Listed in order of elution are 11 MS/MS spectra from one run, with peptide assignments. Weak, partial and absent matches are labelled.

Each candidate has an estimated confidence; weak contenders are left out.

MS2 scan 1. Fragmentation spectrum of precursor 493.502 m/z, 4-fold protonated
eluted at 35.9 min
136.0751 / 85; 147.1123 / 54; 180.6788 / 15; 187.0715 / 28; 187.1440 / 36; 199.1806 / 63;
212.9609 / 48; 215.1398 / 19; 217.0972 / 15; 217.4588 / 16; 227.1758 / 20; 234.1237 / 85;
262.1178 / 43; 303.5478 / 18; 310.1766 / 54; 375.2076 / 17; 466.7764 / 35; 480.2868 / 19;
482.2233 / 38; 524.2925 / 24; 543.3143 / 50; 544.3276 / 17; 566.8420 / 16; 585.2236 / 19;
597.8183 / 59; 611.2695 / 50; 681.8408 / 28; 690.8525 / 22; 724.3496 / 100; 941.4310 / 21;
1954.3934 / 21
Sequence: LIESM[+15.9949]GEFDAETKDKLK isolated at M+1 (fairly confident)
Monoisotopic mass: 1968.9714 Da
Explained intensity: 27%
Precursor neutral mass: 1969.979 Da (M+1 peak)
Order not fixed by the main ion series: E3-M5, G6-E7, A10-L16
Peak assignments: 147.1123 = y1, 466.7764 = y8(2+), 524.2925 = y9(2+), 597.8183 = y10(2+), 690.8525 = y12(2+), 227.1758 = b2, 681.8408 = y12-H2O(2+), 199.1806 = a2

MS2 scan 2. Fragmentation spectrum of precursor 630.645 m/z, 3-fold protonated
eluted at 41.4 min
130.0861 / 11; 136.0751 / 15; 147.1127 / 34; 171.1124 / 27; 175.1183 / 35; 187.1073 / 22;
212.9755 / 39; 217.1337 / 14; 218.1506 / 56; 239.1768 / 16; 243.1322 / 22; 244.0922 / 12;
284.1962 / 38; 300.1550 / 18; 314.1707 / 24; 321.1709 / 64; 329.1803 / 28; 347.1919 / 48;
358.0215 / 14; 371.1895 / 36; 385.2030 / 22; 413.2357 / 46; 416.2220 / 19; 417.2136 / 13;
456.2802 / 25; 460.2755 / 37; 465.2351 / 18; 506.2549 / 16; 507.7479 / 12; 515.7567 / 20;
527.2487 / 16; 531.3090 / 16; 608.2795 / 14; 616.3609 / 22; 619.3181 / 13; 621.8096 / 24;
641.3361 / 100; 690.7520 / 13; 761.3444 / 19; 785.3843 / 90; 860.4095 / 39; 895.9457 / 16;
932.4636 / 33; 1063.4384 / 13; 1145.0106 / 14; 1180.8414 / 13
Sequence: VPEKGDFSPFGSPQGPSR isolated at M+1 (fairly confident)
Monoisotopic mass: 1887.9115 Da
Explained intensity: 33%
Precursor neutral mass: 1888.913 Da (M+1 peak)
Order not fixed by the main ion series: V1-S8, G11-S12, P13-Q14, G15-S17
Peak assignments: 175.1183 = y1, 416.2220 = y4, 641.3361 = y6, 321.1709 = y6(2+), 785.3843 = y8, 932.4636 = y9, 860.4095 = b8, 527.2487 = y5-NH3, 506.2549 = y10-H2O(2+)

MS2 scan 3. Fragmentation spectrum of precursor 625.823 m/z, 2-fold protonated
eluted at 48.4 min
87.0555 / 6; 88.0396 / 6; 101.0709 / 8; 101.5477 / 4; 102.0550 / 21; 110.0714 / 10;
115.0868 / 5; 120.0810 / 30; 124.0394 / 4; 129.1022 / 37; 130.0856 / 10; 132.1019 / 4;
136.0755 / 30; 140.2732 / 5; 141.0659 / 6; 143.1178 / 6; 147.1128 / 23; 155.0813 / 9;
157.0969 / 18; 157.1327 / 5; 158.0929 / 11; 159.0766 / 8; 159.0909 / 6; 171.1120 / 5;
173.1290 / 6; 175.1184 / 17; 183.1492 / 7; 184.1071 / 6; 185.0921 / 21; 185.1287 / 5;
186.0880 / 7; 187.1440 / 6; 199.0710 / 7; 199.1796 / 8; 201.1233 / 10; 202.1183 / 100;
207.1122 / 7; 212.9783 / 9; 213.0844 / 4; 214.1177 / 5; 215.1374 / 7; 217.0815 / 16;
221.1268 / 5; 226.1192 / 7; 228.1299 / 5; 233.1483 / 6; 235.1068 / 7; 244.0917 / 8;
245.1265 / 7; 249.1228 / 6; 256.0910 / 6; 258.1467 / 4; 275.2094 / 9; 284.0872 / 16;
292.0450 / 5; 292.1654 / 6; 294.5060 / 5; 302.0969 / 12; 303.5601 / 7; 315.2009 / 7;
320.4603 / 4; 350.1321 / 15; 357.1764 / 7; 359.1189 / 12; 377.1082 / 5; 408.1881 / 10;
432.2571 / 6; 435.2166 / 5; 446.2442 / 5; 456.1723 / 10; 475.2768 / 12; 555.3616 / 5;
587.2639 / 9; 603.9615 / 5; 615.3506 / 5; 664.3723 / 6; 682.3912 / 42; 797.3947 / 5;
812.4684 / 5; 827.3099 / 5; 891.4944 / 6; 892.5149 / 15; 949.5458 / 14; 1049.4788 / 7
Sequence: [+27.9949]-GSEGPLPFYKK (fairly confident)
Monoisotopic mass: 1249.6343 Da
Explained intensity: 35%
Precursor neutral mass: 1249.631 Da
Order not fixed by the main ion series: G1-E3, P7-Y9
Peak assignments: 147.1128 = y1, 275.2094 = y2, 682.3912 = y5, 892.5149 = y7, 949.5458 = y8, 475.2768 = y8(2+), 302.0969 = b3, 359.1189 = b4, 456.1723 = b5, 129.1022 = y1-H2O, 130.0856 = y1-NH3, 284.0872 = b3-H2O, 408.1881 = int(PFY), 102.0550 = E immonium, 120.0810 = F immonium, 136.0755 = Y immonium

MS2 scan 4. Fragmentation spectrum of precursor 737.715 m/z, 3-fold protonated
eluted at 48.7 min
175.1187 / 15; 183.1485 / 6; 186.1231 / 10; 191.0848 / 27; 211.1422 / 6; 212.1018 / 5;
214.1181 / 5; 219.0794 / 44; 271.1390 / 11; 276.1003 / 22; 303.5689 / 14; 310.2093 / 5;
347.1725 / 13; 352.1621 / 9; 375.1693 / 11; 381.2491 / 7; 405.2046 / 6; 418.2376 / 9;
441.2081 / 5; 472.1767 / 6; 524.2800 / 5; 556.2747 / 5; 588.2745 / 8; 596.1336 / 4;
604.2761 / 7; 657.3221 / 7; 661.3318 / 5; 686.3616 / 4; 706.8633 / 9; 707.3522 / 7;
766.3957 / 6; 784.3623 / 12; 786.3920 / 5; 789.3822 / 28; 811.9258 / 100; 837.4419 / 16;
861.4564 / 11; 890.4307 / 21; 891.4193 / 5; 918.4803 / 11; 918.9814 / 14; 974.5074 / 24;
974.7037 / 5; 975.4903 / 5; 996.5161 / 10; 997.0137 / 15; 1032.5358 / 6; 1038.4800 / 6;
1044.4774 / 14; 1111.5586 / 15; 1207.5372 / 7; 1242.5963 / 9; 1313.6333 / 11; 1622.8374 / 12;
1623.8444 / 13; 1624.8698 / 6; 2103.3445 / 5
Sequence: M[+15.9949]AGVNVPLVAMHHAYVVTER isolated at M+1 (confident)
Monoisotopic mass: 2209.1136 Da
Explained intensity: 72%
Precursor neutral mass: 2210.123 Da (M+1 peak)
Order not fixed by the main ion series: M1-A2, P7-L8, Y15-V17, T18-E19
Peak assignments: 175.1187 = y1, 405.2046 = y3, 766.3957 = y6, 837.4419 = y7, 974.5074 = y8, 1111.5586 = y9, 556.2747 = y9(2+), 1242.5963 = y10, 1313.6333 = y11, 657.3221 = y11(2+), 706.8633 = y12(2+), 1622.8374 = y14, 811.9258 = y14(2+), 861.4564 = y15(2+), 918.4803 = y16(2+), 996.5161 = y18(2+), 219.0794 = b2, 276.1003 = b3, 375.1693 = b4, 588.2745 = b6, 212.1018 = b3-CH4SO, 472.1767 = b5-NH3, 524.2800 = b6-CH4SO, 191.0848 = a2, 347.1725 = a4, 183.1485 = int(PL-CO), 186.1231 = int(VN-CO), 211.1422 = int(PL), 214.1181 = int(VN), 271.1390 = int(GVN), 310.2093 = int(VPL), 381.2491 = int(PLVA), 918.9814 = y16(2+)+i, 997.0137 = y18(2+)+i, 1623.8444 = y14+i

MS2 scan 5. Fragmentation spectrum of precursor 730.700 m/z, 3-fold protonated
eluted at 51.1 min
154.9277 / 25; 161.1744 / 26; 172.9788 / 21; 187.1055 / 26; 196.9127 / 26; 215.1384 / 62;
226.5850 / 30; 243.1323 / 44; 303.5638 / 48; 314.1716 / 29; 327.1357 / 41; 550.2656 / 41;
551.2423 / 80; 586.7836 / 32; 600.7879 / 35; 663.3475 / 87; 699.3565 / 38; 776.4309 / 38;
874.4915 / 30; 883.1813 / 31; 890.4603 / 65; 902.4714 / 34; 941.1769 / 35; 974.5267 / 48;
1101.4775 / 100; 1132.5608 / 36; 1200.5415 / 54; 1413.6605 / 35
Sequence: VSQEREEQDVVNILQAM[+15.9949]GK isolated at M+1 (fairly confident)
Monoisotopic mass: 2188.0794 Da
Explained intensity: 49%
Precursor neutral mass: 2189.078 Da (M+1 peak)
Order not fixed by the main ion series: V1-S2, Q3-D9, Q15-K19
Peak assignments: 550.2656 = y5, 663.3475 = y6, 776.4309 = y7, 890.4603 = y8, 187.1055 = b2, 1101.4775 = b9, 551.2423 = b9(2+), 1200.5415 = b10, 600.7879 = b10(2+), 1413.6605 = b12, 314.1716 = int(DVV)

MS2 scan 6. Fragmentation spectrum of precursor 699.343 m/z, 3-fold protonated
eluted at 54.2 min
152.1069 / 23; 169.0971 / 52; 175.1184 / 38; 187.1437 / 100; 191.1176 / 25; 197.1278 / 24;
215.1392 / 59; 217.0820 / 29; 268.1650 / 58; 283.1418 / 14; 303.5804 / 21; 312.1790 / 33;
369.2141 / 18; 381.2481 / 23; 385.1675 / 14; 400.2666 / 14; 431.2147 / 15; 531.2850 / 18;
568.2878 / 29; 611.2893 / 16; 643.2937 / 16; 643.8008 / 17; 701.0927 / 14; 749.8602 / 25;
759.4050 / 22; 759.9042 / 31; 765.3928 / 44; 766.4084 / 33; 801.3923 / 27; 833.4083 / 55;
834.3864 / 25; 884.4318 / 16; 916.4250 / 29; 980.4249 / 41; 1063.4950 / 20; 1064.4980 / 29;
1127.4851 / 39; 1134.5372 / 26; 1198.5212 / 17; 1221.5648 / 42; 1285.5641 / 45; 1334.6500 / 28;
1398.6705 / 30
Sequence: none found
Precursor neutral mass: 2095.007 Da

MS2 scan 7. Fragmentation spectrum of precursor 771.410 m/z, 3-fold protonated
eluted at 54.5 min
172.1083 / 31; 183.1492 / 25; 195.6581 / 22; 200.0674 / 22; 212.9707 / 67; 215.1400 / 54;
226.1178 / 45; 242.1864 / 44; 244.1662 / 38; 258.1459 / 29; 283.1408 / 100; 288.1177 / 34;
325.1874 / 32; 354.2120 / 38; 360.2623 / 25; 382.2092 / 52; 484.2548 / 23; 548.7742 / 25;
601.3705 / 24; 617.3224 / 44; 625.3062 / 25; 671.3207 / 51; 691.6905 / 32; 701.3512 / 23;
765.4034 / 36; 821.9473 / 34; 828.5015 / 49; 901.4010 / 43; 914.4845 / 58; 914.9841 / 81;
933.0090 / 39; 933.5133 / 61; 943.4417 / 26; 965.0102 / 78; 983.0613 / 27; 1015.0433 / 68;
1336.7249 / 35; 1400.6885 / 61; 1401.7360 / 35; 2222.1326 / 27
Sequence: GPQVTGELKGPGM[+15.9949]DVNLGGLNLK isolated at M+2 (leaning) / GPQVTGELKGP[+15.9949]GMDVNLGGLNLK isolated at M+2 (doubtful)
Precursor neutral mass: 2311.208 Da (M+2 peak)
Peak assignments for the first candidate: 244.1662 = y4(2+), 601.3705 = y6, 828.5015 = y8, 914.4845 = y18(2+), 965.0102 = y19(2+), 283.1408 = b3, 382.2092 = b4, 242.1864 = y2-H2O, 1336.7249 = y14-CH4SO, 933.0090 = y19-CH4SO(2+), 354.2120 = a4, 258.1459 = int(VTG), 288.1177 = int(TGE), 325.1874 = int(PQV), 914.9841 = y18(2+)+i, 933.5133 = y19-CH4SO(2+)+i

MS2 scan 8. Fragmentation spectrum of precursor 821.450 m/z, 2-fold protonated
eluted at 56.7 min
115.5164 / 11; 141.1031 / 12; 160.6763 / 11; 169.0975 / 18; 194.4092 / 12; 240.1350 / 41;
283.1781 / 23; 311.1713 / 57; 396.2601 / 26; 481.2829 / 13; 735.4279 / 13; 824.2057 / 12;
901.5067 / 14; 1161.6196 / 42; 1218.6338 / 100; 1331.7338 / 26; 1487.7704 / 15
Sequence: not identified
Precursor neutral mass: 1640.885 Da

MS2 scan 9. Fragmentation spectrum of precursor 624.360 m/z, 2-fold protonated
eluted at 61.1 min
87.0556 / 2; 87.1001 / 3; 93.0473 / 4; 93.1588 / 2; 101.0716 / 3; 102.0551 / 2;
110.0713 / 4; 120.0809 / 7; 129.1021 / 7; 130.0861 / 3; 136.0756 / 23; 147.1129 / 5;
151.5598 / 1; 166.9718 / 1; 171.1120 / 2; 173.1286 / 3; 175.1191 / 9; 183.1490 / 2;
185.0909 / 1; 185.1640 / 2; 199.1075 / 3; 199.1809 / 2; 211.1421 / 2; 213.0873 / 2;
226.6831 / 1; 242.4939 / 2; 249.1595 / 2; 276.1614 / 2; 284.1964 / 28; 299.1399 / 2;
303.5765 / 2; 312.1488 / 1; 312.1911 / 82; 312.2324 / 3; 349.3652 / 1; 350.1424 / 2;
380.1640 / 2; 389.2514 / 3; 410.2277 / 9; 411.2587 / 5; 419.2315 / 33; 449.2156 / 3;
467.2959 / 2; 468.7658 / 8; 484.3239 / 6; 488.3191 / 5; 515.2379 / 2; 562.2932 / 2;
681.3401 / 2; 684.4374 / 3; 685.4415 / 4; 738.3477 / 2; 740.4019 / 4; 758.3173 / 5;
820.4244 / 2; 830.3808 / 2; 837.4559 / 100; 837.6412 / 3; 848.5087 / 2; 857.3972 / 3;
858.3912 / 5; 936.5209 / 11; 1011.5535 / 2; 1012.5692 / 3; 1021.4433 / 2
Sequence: [+27.9949]-GLLVPDHVITR (fairly confident)
Monoisotopic mass: 1246.7034 Da
Explained intensity: 69%
Precursor neutral mass: 1246.705 Da
Order not fixed by the main ion series: G1-L2, D6-H7, I9-T10
Peak assignments: 175.1191 = y1, 389.2514 = y3, 488.3191 = y4, 740.4019 = y6, 837.4559 = y7, 419.2315 = y7(2+), 936.5209 = y8, 468.7658 = y8(2+), 199.1075 = b2, 312.1911 = b3, 411.2587 = b4, 820.4244 = y7-NH3, 410.2277 = y7-H2O(2+), 171.1120 = a2, 284.1964 = a3, 185.0909 = int(PD-CO), 213.0873 = int(PD), 350.1424 = int(PDH), 449.2156 = int(VPDH), 562.2932 = int(PDHVI), 110.0713 = H immonium

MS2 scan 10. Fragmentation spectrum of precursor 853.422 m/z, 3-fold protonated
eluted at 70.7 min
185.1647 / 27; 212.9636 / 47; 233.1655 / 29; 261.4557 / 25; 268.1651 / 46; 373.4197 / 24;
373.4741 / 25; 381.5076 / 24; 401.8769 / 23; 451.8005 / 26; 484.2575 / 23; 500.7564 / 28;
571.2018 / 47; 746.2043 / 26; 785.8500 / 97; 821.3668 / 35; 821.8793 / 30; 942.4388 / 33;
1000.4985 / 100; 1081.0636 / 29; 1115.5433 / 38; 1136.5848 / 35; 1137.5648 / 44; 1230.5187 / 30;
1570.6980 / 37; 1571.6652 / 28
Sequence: VSVIQFLEAPAGDDDPEEAAAEKR isolated at M+1 (tentative)
Precursor neutral mass: 2557.244 Da (M+1 peak)
Peak assignments: 1000.4985 = y9, 500.7564 = y9(2+), 1115.5433 = y10, 1570.6980 = y15, 785.8500 = y15(2+), 821.3668 = y16(2+), 942.4388 = y18(2+), 268.1651 = b3-H2O, 571.2018 = int(PAGDDD)

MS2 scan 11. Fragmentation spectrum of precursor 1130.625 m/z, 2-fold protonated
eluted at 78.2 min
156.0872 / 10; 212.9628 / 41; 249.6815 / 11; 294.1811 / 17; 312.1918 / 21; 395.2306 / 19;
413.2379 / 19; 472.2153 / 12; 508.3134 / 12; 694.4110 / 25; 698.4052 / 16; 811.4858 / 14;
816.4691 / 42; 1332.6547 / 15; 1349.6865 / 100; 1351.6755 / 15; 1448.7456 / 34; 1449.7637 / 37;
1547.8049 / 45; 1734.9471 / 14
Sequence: LPTITSVVVPTGYDWRDIVK isolated at M+1 (fairly confident)
Monoisotopic mass: 2258.2311 Da
Explained intensity: 66%
Precursor neutral mass: 2259.235 Da (M+1 peak)
Order not fixed by the main ion series: L1-T3, I4-V7, P10-D14, W15-K20
Peak assignments: 816.4691 = y6, 1349.6865 = y11, 1448.7456 = y12, 1547.8049 = y13, 312.1918 = b3, 811.4858 = b8, 1332.6547 = y11-NH3, 294.1811 = b3-H2O, 508.3134 = b5-H2O, 694.4110 = b7-H2O, 413.2379 = int(PTIT)

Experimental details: Source organism: Bos taurus. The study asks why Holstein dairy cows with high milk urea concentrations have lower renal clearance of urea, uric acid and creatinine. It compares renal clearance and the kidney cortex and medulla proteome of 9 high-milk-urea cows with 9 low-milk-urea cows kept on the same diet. Sample conditions: strain: German Holstein; material: kidney cortex and medulla; medium: total mixed ration, 15% crude protein. The protein sample was treated with trypsin for digestion. The instrument was Q Exactive HF.